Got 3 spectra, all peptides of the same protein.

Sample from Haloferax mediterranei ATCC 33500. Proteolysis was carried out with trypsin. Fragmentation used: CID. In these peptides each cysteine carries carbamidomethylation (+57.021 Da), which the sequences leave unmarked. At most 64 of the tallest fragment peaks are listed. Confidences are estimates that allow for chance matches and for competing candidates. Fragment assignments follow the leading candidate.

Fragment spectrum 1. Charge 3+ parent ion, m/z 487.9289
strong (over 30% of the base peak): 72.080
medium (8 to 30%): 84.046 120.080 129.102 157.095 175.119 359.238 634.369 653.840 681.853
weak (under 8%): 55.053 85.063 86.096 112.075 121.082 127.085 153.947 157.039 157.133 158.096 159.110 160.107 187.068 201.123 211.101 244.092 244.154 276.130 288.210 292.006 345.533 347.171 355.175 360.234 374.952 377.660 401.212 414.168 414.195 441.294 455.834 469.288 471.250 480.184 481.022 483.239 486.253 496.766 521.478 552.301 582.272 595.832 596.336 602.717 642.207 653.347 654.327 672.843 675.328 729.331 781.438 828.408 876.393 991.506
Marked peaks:
y1 +R	175.119
y3 +AL	359.238
y4++ +Q	244.154
y5 +F	634.369
y8 +EEV	991.506
y10++ +AK	595.832
y11++ +N[Deamidated]	653.347
y12++ +G	681.853
b2 +VG	157.095
b5 +N[Deamidated]AK	471.250
b7 +EE	729.331
b8 +V	828.408
y4-H2O	469.288
y12-H2O++	672.843
a2	129.102
int. GN[Deamidated]A	244.092
int. FQA	347.171
int. KEEV	486.253
Imm-V	72.080
Imm-L/I	86.096
Imm-F	120.080
Imm-F 13C	121.082
Hits:
* VGN[Deamidated]AKEEVFQALR [very strong, 99%]

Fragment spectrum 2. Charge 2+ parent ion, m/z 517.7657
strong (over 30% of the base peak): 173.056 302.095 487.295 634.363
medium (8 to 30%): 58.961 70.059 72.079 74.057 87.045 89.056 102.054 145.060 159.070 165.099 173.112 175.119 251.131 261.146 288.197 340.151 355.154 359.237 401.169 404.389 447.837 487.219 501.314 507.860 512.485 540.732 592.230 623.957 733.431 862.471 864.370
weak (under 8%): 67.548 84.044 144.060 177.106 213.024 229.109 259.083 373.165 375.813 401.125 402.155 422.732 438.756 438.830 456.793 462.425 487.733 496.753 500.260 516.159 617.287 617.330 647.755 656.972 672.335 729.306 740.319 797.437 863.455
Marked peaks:
y1 +R	175.119
y2 +L	288.197
y3 +A	359.237
y4 +Q	487.295
y5 +F	634.363
y6 +V	733.431
y7 +E	862.471
b1 +[Carbamyl]-E	173.056
b2 +E	302.095
b3 +V	401.169
y5-NH3	617.330
y7-H2O++	422.732
a1	145.060
a3	373.165
Imm-V	72.079
Imm-E-H2O	84.044
Imm-E	102.054
Hits:
* [Carbamyl]-EEVFQALR [strong, 90%]

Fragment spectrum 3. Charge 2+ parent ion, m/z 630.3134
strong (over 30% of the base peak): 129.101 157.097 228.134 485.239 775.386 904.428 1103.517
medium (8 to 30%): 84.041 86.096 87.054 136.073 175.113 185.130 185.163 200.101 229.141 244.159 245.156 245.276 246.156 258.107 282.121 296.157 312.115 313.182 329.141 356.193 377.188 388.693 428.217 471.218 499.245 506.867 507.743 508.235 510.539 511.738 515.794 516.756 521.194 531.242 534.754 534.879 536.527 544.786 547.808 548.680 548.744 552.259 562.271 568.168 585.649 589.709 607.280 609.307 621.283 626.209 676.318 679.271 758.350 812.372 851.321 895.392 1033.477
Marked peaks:
y2 +AR	246.156
y5 +NAM	562.271
y6 +N	676.318
y7 +V	775.386
y8 +E	904.428
y10 +AQ	1103.517
y10++	552.259
b1 +[Carbamyl]-I	157.097
b2 +A	228.134
b3 +Q	356.193
b4 +E	485.239
y9-H2O++	507.743
y9-NH3++	508.235
a1	129.101
int. AQ	200.101
int. QE	258.107
int. QEVN	471.218
Imm-L/I	86.096
Imm-N	87.054
Hits:
* [Carbamyl]-IAQEVNNAMAR [strong, 90%]

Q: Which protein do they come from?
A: Extracellular solute-binding protein (rbsB-2, I3R826).

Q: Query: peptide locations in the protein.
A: VGNAKEEVFQALR (74-86), EEVFQALR (79-86), IAQEVNNAMAR (479-489).

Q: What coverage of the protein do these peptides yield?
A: Together they cover 24 out of 511 residues (5%).